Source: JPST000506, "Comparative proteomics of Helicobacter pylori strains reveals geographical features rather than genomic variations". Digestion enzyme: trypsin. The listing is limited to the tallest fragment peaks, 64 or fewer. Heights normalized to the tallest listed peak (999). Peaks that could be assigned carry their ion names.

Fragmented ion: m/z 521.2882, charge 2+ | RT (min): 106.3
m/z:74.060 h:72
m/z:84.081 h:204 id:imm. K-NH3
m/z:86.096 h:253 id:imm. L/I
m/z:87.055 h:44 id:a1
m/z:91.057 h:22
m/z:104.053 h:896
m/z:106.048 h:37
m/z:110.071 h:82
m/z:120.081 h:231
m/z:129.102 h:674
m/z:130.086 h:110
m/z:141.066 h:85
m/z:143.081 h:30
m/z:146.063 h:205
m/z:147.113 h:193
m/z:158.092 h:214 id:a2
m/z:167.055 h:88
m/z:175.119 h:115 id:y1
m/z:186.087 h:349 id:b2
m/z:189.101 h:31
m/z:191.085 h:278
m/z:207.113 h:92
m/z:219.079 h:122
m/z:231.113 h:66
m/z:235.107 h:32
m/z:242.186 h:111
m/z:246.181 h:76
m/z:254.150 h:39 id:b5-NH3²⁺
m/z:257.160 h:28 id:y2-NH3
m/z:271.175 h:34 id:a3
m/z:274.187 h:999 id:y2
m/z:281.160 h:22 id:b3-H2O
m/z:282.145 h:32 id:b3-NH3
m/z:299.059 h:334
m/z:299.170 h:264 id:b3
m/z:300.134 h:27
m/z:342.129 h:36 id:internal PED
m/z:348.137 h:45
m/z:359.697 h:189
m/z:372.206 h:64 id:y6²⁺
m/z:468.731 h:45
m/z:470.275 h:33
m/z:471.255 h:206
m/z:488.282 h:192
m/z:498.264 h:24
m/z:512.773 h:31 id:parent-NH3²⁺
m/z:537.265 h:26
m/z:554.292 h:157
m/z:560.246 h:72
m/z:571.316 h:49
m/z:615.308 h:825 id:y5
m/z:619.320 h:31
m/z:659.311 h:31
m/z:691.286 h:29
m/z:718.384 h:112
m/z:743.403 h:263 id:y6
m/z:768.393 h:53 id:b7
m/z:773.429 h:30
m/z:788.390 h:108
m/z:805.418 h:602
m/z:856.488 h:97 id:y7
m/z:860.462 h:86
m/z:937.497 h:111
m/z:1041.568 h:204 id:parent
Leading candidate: NALKPEDVR
Est. probability: 98%
Next best: nothing close
PTMs: none | Calculated mass: 1040.5615 Da | Error: +0.4 ppm | Bond coverage: 5 of 8 | From protein: Beta-ketoacyl-[acyl-carrier-protein] synthase III (fabH, O24994) | Organism: Helicobacter pylori | Measured neutral mass: 1040.562 Da | Order not shown by the fragments: N1-A2, P5-D7